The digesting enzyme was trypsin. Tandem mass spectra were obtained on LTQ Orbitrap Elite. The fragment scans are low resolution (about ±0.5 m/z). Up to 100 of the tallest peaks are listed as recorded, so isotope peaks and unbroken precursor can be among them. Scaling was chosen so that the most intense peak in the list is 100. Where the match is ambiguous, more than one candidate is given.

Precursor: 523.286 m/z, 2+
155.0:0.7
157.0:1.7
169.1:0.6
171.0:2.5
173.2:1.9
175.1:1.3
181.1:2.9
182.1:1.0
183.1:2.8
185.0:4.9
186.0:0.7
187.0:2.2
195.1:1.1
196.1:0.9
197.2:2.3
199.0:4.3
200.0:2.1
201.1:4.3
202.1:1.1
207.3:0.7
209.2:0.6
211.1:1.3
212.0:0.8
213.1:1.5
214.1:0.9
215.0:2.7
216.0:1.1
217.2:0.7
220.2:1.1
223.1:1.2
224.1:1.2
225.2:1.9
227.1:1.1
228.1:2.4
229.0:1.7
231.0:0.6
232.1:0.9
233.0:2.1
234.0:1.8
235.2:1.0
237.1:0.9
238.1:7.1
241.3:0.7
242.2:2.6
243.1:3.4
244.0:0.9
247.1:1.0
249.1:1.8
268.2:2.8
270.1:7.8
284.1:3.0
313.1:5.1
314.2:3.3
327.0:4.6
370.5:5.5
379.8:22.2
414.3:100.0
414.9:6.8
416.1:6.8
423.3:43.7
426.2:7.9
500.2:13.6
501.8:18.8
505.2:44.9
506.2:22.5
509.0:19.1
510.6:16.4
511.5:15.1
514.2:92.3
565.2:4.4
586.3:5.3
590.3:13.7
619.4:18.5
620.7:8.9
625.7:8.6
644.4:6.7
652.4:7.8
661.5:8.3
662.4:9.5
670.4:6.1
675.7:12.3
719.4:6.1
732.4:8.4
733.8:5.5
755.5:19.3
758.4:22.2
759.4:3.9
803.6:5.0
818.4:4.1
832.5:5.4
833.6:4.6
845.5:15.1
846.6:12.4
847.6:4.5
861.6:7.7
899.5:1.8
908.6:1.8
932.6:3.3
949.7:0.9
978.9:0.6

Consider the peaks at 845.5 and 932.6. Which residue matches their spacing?
A gap of 87.1 fits serine (S), residue mass 87.0.

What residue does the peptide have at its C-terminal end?
Arginine (R).

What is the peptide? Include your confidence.
LSSPATLNSR
Conf.: 0.90
Alternative assignments: none found

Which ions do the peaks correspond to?
590.3: y5, 661.5: y6, 758.4: y7, 379.8: y7^2+, 845.5: y8, 423.3: y8^2+, 932.6: y9, 201.1: b2, 670.4: b7, 644.4: y6-17, 414.3: y8-18^2+, 183.1: b2-18, 270.1: b3-18, 652.4: b7-18, 514.2: prec-18^2+, 759.4: y7 iso1

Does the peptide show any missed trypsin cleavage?
Count: 0.

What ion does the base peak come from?
m/z 414.3 is due to y8-18^2+, that is, the last 8 residues (SPATLNSR), charge 2+ after loss of water.

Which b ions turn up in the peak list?
b2 and b7.